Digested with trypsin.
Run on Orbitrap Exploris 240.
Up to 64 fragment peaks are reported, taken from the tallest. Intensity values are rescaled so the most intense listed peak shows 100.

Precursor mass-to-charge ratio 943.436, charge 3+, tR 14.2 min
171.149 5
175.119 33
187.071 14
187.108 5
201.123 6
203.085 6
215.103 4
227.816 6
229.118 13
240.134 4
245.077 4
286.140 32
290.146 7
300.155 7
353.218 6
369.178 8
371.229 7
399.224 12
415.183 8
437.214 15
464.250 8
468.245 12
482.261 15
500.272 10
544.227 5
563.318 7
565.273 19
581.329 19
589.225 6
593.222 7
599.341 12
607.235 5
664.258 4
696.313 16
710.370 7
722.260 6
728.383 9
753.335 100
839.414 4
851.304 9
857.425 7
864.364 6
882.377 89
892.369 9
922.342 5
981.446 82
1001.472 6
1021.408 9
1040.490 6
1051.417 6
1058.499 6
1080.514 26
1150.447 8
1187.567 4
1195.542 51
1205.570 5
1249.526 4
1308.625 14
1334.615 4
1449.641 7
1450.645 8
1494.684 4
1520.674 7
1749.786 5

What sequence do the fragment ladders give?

The 3+ precursor at m/z 943.436 corresponds to a neutral mass of 2827.286 Da.

The y ions, taken from the C-terminus, build up from water plus a proton (19.018):
y1 175.119: +156.101 = R
y2 290.146: +115.027 = D
y3 437.214: +147.068 = F
y4 565.273: +128.059 = Q
y5 696.313: +131.040 = M
y6 753.335: +57.022 = G
y7 882.377: +129.042 = E
y8 981.446: +99.069 = V
y9 1080.514: +99.068 = V
y10 1195.542: +115.028 = D
y11 1308.625: +113.083 = L/I
y13 1494.684: +186.059 = a gap (could be A + D, or E + G, in either order)
Gap from the last y ion to MH+: 1333.61 = unidentified residues

b ions: N-terminus first, starting mass one proton (1.007):
b ion 187.071: +186.064 = a gap (could be W, or A + D, or E + G, in either order)
b ion 286.140: +99.069 = V
b ion 399.224: +113.084 = L/I
b ion 500.272: +101.048 = T
b ion 599.341: +99.069 = V
b ion 728.383: +129.042 = E
b ion 857.425: +129.042 = E
b ion 1001.472: +144.047 = a gap (could be G + S, in either order)
b ion 1058.499: +57.027 = G
b ion 1205.570: +147.071 = F
b ion 1334.615: +129.045 = E
b ion 1449.641: +115.026 = D
b ion 1520.674: +71.033 = A

Result: [186.064 Da]VLTVEE[144.047 Da]GFEDALDVVEGMQFDR, incomplete where a mass is shown. Leu and Ile weigh the same, so both are written L.

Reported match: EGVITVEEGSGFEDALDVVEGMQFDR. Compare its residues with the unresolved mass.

186.064: EG, 186.064 by calculation
144.047: GS, 144.053 by calculation
The whole peptide comes to 2827.286 Da, against 2827.286 measured.

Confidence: near certain
What each peak is:
175.119	y_1 +R
290.146	y_2 +D
437.214	y_3 +F
565.273	y_4 +Q
696.313	y_5 +M
753.335	y_6 +G
882.377	y_7 +E
981.446	y_8 +V
1080.514	y_9 +V
1195.542	y_10 +D
1308.625	y_11 +L
1494.684	y_13 +DA
187.071	b_2 +EG
286.140	b_3 +V
399.224	b_4 +I
500.272	b_5 +T
599.341	b_6 +V
728.383	b_7 +E
857.425	b_8 +E
1001.472	b_10 +GS
1058.499	b_11 +G
1205.570	b_12 +F
1334.615	b_13 +E
1449.641	b_14 +D
1520.674	b_15 +A
864.364	y_7-H2O
482.261	b_5-H2O
581.329	b_6-H2O
710.370	b_7-H2O
839.414	b_8-H2O
1040.490	b_11-H2O
1187.567	b_12-H2O
371.229	a_4
187.108	internal-DV-CO
201.123	internal-TV
215.103	internal-DV
229.118	internal-VE
245.077	internal-ED
300.155	internal-DAL
415.183	internal-VEEG
1450.645	b_14 isotope